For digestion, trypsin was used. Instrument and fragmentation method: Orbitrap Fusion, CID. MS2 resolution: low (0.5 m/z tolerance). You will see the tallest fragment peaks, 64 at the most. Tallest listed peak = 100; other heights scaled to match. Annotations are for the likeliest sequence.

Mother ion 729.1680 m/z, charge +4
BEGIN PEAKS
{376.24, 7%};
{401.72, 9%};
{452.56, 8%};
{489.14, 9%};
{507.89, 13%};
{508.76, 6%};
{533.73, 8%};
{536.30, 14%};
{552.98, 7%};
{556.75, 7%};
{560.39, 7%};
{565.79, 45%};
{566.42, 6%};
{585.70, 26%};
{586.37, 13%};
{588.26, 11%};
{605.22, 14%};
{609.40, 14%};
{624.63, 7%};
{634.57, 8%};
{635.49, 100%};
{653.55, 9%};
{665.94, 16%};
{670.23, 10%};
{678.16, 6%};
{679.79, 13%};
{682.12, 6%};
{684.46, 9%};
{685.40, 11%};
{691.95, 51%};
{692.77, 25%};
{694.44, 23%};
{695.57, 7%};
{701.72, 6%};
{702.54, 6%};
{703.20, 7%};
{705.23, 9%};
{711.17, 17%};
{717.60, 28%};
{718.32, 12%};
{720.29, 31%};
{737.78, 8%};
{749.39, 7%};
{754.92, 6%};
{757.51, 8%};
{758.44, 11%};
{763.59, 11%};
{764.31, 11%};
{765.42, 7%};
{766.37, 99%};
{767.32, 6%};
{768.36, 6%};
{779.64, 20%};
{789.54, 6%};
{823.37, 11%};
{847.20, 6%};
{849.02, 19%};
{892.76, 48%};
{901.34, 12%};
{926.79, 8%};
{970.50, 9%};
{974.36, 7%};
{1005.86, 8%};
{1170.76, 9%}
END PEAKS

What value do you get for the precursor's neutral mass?
Taking the proton mass 1.00728 off the m/z and then multiplying by 4 gives 2912.643 Da.

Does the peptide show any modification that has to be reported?
Yes, the peptide is modified: a TMT 6/10/11-plex tag on the N-terminus and a TMT 6/10/11-plex tag on K26.

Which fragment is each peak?
376.24 → y1
605.22 → y3
718.32 → y4
789.54 → y5
974.36 → y7
565.79 → y9++
609.40 → y10++
665.94 → y11++
694.44 → y12++
737.78 → y13++
766.37 → y14++
823.37 → y15++
705.23 → b5
901.34 → b7
1170.76 → b10
635.49 → b11++
691.95 → b12++
720.29 → b13++
764.31 → b14++
849.02 → b16++
892.76 → b17++
970.50 → b19++
1005.86 → b20++
588.26 → y3-NH3
754.92 → b14-H2O++

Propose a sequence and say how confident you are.
[+229.1629]-YSGPAPVLGVVLGSGLSGVANAIDNK[+229.1629]
Chance of being right: 99%
Competing matches: -

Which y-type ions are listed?
y1, y3, y4, y5, y7, y9, y10, y11, y12, y13, y14 and y15.